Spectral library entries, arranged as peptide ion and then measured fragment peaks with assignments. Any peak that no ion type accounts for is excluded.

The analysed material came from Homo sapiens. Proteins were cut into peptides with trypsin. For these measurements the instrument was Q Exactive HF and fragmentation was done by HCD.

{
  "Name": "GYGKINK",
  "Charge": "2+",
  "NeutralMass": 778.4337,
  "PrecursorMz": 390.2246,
  "mz": [84.082, 86.097, 101.109, 129.103, 130.087, 136.076, 147.113, 186.125, 193.098, 221.093, 228.135, 243.148, 244.130, 261.157, 280.183, 299.208, 353.201, 357.212, 361.714, 374.241, 413.252, 501.281, 502.339, 519.294, 542.333, 559.358],
  "y": [20, 5, 2, 28, 8, 43, 16, 13, 100, 9, 1, 2, 2, 15, 7, 3, 2, 1, 12, 10, 2, 1, 3, 2, 6, 32],
  "assignment": ["Imm-K-NH3", "Imm-L/I", "Imm-K", "y1-H2O", "y1-NH3", "Imm-Y", "y1", "internal GK", "a2", "b2", "internal IN", "y2-H2O", "y2-NH3", "y2", "y5²⁺", "internal GKI", "y6-NH3²⁺", "y3-NH3", "y6²⁺", "y3", "internal GKIN", "b5-H2O", "y4", "b5", "y5-NH3", "y5"]
}
Est. probability: 99%